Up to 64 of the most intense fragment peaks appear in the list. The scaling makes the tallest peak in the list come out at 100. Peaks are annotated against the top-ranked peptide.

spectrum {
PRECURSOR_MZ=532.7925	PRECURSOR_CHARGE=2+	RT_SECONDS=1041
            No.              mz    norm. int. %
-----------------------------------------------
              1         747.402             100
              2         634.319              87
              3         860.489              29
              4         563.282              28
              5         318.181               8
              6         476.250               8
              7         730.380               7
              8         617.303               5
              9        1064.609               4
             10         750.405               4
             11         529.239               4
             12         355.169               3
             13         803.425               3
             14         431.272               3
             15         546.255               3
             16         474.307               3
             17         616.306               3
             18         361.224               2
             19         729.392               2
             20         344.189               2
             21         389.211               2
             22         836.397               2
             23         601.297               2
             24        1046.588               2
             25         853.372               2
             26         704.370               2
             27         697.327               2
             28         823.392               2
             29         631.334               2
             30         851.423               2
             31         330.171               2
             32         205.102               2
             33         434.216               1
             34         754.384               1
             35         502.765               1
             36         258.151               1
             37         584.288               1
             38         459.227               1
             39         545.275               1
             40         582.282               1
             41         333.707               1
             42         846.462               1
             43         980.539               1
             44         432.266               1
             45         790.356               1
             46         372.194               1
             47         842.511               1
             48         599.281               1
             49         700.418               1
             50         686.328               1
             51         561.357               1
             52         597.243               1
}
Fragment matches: {"y3 +NQK": 389.211, "y4 +S": 476.250, "y5 +S": 563.282, "y6 +A": 634.319, "y7 +L": 747.402, "y8 +I": 860.489, "b2 +GF": 205.102, "b3 +I": 318.181, "b4 +L": 431.272, "y2-NH3": 258.151, "y3-NH3": 372.194, "y4-NH3": 459.227, "y5-H2O": 545.275, "y5-NH3": 546.255, "y6-H2O": 616.306, "y7-H2O": 729.392, "y7-NH3": 730.380}
Sequence: GFILASSNQK
How sure: very strong
Explained intensity: 81%
Cleavages seen: 6 of 9
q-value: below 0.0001

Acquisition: The biological source of the sample is Phytophthora nicotianae. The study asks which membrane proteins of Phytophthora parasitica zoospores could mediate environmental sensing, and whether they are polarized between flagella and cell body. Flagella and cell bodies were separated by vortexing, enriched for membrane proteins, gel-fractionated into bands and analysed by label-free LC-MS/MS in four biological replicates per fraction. The sample: material: zoospore flagella membrane fraction; time: zoospore stage; medium: V8 liquid medium, then 2% water agar for 7 days, zoospores released in water; extract: membrane-enriched (Mem-PER), SDS-PAGE gel band in-gel tryptic digest. For digestion, trypsin was used. Acquisition instrument: timsTOF Pro.